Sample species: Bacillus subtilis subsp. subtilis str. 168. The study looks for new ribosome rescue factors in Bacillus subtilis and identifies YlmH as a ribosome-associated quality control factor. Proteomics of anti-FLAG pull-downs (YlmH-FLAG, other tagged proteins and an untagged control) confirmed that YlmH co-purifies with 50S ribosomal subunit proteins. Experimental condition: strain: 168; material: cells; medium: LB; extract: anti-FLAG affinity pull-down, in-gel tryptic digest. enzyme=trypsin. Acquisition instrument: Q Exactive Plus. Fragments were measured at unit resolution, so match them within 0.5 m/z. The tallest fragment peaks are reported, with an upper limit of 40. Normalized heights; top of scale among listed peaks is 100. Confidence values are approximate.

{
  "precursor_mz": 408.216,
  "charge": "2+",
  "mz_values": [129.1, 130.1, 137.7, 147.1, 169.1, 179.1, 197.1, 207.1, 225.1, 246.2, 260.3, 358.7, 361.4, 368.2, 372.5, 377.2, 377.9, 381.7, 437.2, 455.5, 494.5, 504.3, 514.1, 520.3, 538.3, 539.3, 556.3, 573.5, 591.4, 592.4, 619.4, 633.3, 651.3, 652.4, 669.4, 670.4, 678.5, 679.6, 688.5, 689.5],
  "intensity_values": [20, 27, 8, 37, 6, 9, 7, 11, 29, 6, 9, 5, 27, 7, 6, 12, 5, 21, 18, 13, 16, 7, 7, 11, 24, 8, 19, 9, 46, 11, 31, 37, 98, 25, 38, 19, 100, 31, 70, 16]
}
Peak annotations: 678.5 (y6); 651.3 (b6-H2O); 591.4 (y5); 669.4 (b6); 147.1 (y1); 679.6 (y6 iso1); 225.1 (b2); 130.1 (y1-NH3); 361.4 (y3); 652.4 (b6-H2O iso1); 538.3 (b5-H2O); 129.1 (y1-H2O); 556.3 (b5); 670.4 (b6 iso1); 437.2 (b4-H2O); 455.5 (b4); 207.1 (b2-H2O); 592.4 (y5 iso1); 573.5 (y5-H2O); 260.3 (y2); 539.3 (b5-H2O iso1); 197.1 (a2)
Peptide call: HSTETLK
Posterior probability: 99%
Mods: none
Chemical formula: C34H58N10O13
Calculated monoisotopic mass: 814.4185 Da
Share of listed intensity explained: 69%
Backbone bonds with an ion: 5 of 6
Source protein: Methyl-accepting chemotaxis protein McpC (mcpC, P54576)
Position in protein: 634-640
Species: Bacillus subtilis
Order taken from the database: T3-E4